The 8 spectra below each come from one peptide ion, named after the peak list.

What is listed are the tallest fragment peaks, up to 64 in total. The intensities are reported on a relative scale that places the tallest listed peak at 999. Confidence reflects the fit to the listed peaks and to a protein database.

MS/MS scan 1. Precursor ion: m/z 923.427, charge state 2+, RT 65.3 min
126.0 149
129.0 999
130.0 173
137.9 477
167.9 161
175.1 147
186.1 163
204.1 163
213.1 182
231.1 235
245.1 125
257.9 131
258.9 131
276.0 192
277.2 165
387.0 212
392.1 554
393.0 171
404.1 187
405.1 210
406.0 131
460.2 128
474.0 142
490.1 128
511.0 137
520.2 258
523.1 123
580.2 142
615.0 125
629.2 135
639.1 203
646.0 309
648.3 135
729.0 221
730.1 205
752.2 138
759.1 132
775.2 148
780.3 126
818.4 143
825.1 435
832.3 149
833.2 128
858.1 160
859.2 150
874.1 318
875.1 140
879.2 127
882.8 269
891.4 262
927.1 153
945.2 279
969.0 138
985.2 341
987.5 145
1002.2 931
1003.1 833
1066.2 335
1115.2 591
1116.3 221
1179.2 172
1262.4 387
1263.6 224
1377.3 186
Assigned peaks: {"646.0": "y5", "775.2": "y6 +E", "1066.2": "y9 +GSM[+15.9949]", "1179.2": "y10 +L", "276.0": "b2 +KF", "405.1": "b3 +E", "520.2": "b4 +D", "780.3": "b6 +FL", "129.0": "y1-18", "245.1": "y2-17", "629.2": "y5-17", "257.9": "b2-18", "258.9": "b2-17", "387.0": "b3-18", "639.1": "a5", "752.2": "a6"}
Shortlist:
* KFEDFLGSM[+15.9949]ENNRDK, 90%
Molecular formula: C78H120N22O28S; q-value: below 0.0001; Protein match: Spectrin beta chain, erythrocytic (SPTB, P11277)

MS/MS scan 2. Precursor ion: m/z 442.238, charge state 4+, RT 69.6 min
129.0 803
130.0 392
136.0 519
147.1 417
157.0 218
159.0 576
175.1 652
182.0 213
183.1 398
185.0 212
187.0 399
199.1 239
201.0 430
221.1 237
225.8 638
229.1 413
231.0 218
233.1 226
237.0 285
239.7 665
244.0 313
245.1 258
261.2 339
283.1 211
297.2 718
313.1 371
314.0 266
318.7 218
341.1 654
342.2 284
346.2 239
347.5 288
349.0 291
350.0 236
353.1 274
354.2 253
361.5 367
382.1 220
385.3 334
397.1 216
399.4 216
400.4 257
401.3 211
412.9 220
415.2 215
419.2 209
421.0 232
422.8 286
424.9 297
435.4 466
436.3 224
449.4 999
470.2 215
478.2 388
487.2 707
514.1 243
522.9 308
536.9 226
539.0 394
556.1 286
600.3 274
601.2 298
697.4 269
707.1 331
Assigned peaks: {"175.1": "y1 +R", "556.1": "y4 +PQR", "449.4": "y7^2+ +PML", "522.9": "y8^2+ +F", "341.1": "b3 +RLA", "478.2": "b4 +H", "239.7": "b4^2+", "297.2": "b5^2+ +D", "435.4": "b7^2+ +EF", "129.0": "a1", "313.1": "a3 or y2-18"}
Shortlist:
* RLAHDEFPMLPQRR, 99%
Molecular formula: C77H124N26O20S; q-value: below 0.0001; Protein match: Spectrin alpha chain, erythrocytic 1 (SPTA1, P02549)

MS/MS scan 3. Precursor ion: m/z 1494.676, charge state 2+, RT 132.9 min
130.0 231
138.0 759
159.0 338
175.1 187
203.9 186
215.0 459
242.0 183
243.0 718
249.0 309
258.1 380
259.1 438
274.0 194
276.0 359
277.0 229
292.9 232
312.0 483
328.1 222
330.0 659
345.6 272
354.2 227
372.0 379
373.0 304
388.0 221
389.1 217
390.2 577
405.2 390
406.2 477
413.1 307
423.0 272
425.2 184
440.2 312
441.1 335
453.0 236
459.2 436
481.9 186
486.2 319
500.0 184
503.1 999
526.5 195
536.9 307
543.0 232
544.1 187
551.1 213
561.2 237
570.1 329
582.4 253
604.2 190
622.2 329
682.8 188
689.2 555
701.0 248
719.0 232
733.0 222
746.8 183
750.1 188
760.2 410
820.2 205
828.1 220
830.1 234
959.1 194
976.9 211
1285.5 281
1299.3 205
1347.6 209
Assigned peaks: {"276.0": "y2 +EK", "390.2": "y3 +N", "503.1": "y4 +I", "689.2": "y5 +W", "760.2": "y6 +A", "1347.6": "y11", "243.0": "b2 +LE", "372.0": "b3 +E", "459.2": "b4 +S", "701.0": "b6 +LE", "130.0": "y1-17", "354.2": "b3-18", "441.1": "b4-18", "215.0": "a2", "159.0": "Imm-W"}
Shortlist:
* LEESLEYLQFM[+15.9949]QNAEEEEAWINEK, 90%
Molecular formula: C131H194N30O48S; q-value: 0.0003; Protein match: Spectrin alpha chain, erythrocytic 1 (SPTA1, P02549)

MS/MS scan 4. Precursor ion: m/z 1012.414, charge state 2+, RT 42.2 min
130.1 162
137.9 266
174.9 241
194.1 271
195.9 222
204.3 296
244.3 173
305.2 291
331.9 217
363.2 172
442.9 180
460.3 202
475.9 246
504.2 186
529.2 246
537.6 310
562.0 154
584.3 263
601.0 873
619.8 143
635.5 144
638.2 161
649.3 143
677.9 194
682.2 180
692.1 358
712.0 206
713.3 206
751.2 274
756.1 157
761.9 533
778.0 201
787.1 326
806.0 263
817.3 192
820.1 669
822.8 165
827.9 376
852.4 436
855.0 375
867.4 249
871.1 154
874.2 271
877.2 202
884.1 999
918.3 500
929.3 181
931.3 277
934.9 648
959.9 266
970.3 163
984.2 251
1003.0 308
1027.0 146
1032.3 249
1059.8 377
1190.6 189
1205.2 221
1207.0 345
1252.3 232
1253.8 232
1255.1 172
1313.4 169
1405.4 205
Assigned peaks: {"174.9": "y1 +R", "562.0": "y4 +EEE", "820.1": "y6 +EE", "1207.0": "y9 +EEE", "712.0": "y11^2+ +SE", "601.0": "b5", "817.3": "b7 +SE", "1405.4": "y11-18", "929.3": "b8-17", "1003.0": "prec-18^2+"}
Shortlist:
* RVTEDSEEEEEEEEER, 90%
Molecular formula: C78H122N22O41; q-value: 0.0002; Protein match: Fibulin-2 (FBLN2, P98095)

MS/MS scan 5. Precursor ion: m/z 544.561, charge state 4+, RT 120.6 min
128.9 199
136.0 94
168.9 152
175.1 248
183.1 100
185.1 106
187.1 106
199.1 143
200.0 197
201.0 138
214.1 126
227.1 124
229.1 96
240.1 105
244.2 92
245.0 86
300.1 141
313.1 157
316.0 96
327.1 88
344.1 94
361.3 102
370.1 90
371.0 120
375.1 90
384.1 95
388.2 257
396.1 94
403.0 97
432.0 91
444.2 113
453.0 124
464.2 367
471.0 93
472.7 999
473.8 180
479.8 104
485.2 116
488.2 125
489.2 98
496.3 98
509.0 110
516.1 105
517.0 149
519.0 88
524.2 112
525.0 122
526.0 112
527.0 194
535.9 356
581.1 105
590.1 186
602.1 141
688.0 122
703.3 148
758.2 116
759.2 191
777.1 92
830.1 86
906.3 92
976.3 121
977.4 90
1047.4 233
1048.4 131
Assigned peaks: {"388.2": "y3 +LKK", "519.0": "y4 +M", "777.1": "y6 +EE", "976.3": "y8 +AQ", "1047.4": "y9 +A", "590.1": "b6", "703.3": "b7 +I", "977.4": "y8 isotope", "1048.4": "y9 isotope"}
Shortlist:
* TKFVGGIAQIIAAQEEMLKK, 90%
Molecular formula: C98H167N25O28S; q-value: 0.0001; Protein match: Talin-2 (TLN2, Q9Y4G6)

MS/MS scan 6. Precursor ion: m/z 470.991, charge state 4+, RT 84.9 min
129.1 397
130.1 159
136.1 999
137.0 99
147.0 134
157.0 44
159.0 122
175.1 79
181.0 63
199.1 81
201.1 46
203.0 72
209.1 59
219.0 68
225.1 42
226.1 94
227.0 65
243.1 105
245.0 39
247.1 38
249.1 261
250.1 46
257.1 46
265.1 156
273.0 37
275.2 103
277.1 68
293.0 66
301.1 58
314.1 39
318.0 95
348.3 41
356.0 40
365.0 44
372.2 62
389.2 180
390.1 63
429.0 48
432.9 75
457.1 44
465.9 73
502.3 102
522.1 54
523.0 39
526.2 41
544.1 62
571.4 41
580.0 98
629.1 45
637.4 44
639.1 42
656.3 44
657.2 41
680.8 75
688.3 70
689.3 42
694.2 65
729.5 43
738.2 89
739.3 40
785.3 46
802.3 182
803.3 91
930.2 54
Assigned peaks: {"147.0": "y1 +K", "275.2": "y2 +K", "389.2": "y3 +N", "502.3": "y4 +I", "688.3": "y5 +W", "802.3": "y6 +N", "465.9": "y7^2+ +K", "580.0": "y9^2+ +DL", "637.4": "y10^2+ +D", "680.8": "y11^2+ +S", "277.1": "b2 +LY", "129.1": "y1-18", "372.2": "y3-17", "249.1": "a2", "136.1": "Imm-Y", "159.0": "Imm-W", "390.1": "y3 isotope", "803.3": "y6 isotope"}
Shortlist:
* LYEDSDDLKNWINKK, 99%
Molecular formula: C84H129N21O28; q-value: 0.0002; Protein match: Spectrin alpha chain, erythrocytic 1 (SPTA1, P02549)

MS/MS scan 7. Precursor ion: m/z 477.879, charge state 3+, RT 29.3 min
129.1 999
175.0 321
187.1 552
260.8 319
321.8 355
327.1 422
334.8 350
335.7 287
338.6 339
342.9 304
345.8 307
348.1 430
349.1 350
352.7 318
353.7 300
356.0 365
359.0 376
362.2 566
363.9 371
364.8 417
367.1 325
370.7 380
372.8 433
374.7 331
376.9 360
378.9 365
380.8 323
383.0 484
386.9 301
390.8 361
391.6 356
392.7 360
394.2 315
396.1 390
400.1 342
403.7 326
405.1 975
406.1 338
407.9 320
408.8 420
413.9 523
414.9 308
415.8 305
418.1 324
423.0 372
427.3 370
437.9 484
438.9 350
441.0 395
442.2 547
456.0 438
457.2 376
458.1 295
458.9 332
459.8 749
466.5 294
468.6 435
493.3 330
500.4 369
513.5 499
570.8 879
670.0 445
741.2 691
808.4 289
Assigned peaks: {"348.1": "y4", "405.1": "y5 +G", "334.8": "b9^2+", "442.2": "b12^2+ +GSA", "383.0": "b4 or y10^2+", "406.1": "y5 isotope"}
Shortlist:
* THSGGGGGGGSAGSGSGGK, 90%
Molecular formula: C53H86N22O25; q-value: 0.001; Protein match: Transcription factor Sp8 (SP8, Q8IXZ3)

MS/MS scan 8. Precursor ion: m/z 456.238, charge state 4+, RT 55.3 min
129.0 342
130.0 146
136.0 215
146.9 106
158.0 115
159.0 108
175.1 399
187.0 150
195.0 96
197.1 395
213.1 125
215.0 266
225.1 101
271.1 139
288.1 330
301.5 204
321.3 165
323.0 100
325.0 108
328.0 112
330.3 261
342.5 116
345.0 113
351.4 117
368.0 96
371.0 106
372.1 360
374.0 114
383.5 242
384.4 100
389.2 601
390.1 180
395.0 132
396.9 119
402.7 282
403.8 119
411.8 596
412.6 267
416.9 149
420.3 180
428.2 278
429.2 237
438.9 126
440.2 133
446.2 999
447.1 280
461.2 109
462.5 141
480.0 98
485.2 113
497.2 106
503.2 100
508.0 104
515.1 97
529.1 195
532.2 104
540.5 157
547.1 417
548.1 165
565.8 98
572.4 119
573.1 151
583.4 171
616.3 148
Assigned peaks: {"175.1": "y1 +R", "288.1": "y2 +L", "389.2": "y3 +T", "446.2": "y4 +G", "547.1": "y5 +T", "158.0": "y1-17", "271.1": "y2-17", "428.2": "y4-18", "225.1": "b2-18", "372.1": "b3-18", "447.1": "y4 isotope", "548.1": "y5 isotope"}
Shortlist:
* ELM[+15.9949]EEKKEEITGTLR, 99%
Molecular formula: C76H132N20O29S; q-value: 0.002; Protein match: Talin-1 (TLN1, Q9Y490)

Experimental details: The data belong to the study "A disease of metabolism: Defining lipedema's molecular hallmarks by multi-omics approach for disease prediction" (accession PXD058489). The analysed material came from Homo sapiens. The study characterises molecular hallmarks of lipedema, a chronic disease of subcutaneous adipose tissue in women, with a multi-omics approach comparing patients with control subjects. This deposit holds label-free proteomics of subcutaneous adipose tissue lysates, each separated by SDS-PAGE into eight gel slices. Protein digestion was performed with trypsin. The instrument was Orbitrap Fusion Lumos. Fragment masses are of low resolution, good to about 0.5 m/z.